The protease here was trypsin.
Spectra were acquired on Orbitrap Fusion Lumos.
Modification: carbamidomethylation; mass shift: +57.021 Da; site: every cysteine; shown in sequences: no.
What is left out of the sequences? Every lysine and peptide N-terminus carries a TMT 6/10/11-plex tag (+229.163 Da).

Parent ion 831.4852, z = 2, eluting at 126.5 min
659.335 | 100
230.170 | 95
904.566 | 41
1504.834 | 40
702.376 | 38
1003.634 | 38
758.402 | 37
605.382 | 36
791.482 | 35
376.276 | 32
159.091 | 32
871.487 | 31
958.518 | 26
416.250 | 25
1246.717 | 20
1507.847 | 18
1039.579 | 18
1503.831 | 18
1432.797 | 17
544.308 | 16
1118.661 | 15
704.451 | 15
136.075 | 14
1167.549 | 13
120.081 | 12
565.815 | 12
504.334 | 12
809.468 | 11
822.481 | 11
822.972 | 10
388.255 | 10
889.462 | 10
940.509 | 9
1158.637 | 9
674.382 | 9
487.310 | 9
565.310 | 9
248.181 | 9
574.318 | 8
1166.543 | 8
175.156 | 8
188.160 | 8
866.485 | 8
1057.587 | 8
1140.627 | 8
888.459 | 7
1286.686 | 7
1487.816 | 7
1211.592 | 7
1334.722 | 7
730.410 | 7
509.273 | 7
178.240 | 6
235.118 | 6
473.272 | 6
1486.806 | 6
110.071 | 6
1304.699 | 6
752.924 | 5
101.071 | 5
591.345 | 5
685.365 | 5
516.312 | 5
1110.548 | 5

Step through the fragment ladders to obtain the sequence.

Precursor record: m/z 831.4852 | charge 2+ | neutral mass 1660.956 Da.

y series, C-terminal residue first, counted from water plus a proton (19.018):
y1 376.276: +357.258 = K(+229.16)
y2 504.334: +128.058 = Q
y3 605.382: +101.048 = T
y4 704.451: +99.069 = V
y5 791.482: +87.031 = S
y6 904.566: +113.084 = L/I
y7 1003.634: +99.068 = V
y8 1118.661: +115.027 = D
y9 1246.717: +128.056 = Q
How far from the last y ion to MH+? 415.25 = W with the terminal +229.16

In the b series, reading runs from the N-terminus and begins at a proton (1.007):
b1 416.250: +415.243 = W with the terminal +229.16
b2 544.308: +128.058 = Q
b3 659.335: +115.027 = D
b4 758.402: +99.067 = V
b5 871.487: +113.085 = L/I
b6 958.518: +87.031 = S
b7 1057.587: +99.069 = V
b8 1158.637: +101.050 = T
b9 1286.686: +128.049 = Q
From the last b ion to the whole peptide (MH+ - H2O): 357.27 = K(+229.16)

The matching sequence is WQDVLSVTQK, which has a calculated mass of 1660.955 Da. The mass differences alone cannot distinguish L from I.

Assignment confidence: 99%
Peak identities:
ion	m/z
immonium Q	101.071
immonium W	159.091
whole tag	230.170
y_1	376.276
a_1	388.255
b_1	416.250
y_2-NH3	487.310
y_2	504.334
a_2	516.312
b_2	544.308
y_3	605.382
b_3	659.335
y_4	704.451
a_4	730.410
b_4	758.402
y_5	791.482
precursor-H2O 2+	822.481
precursor-NH3 2+	822.972
b_5	871.487
y_6	904.566
b_6-H2O	940.509
b_6	958.518
y_7	1003.634
b_7-H2O	1039.579
b_7	1057.587
y_8	1118.661
b_8-H2O	1140.627
b_8	1158.637
y_9	1246.717
b_9	1286.686